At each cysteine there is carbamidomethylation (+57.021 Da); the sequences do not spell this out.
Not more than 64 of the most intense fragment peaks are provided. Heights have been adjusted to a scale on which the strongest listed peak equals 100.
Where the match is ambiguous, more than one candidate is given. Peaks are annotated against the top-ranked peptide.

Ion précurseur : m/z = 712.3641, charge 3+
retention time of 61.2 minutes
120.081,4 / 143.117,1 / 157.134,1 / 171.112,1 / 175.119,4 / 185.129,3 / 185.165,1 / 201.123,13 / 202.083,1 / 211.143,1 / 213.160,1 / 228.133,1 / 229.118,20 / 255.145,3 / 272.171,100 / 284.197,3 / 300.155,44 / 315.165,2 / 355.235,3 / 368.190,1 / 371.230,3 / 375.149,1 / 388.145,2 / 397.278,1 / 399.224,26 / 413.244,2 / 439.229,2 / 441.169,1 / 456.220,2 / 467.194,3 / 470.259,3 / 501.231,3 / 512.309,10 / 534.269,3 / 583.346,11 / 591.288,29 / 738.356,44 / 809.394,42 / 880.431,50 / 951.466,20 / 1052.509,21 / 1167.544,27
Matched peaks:
175.12 y1
272.17 y2
534.27 y4
591.29 y5
738.36 y6
809.39 y7
880.43 y8
951.47 y9
1052.51 y10
1167.54 y11
229.12 b2
300.16 b3
399.22 b4
512.31 b5
583.35 b6
255.15 y2-NH3
201.12 a2
371.23 a4
143.12 internal-AV-CO
157.13 internal-LA-CO
171.11 internal-AV
185.13 internal-LA
185.17 internal-VI-CO
202.08 internal-NS
213.16 internal-VI
228.13 internal-IN
284.20 internal-LAV
315.17 internal-INS
355.24 internal-AVIA
375.15 internal-SADT
388.15 internal-NSAD
397.28 internal-LAVI
467.19 internal-FGFD
120.08 immonium F
Best candidate: DLAVIAINSADTAAAFGFDPR
Probability correct: 0.99
PTMs: none; Molecular formula: C95H147N25O31; Theoretical neutral mass: 2134.0695 Da; Precursor error: +0.5 ppm; Intensity explained: 97%; From protein: Phosphate acetyltransferase (PPAR00522_LOCUS16379, A0A7S0VCB8); Residues whose order the peaks leave open: D1-L2, I7-A10, F18-D19

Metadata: Taxon: Polytomella sp. SAG 198.80. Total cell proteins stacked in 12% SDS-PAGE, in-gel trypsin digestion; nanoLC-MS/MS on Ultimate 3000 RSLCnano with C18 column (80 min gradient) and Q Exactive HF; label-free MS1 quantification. Sample conditions: strain: SAG 198.80; material: cells; medium: HBP medium with butyrate (1 gC/L); time: exponential growth phase. The proteins had been digested by trypsin. The mass spectrometer used for acquisition was Q Exactive HF.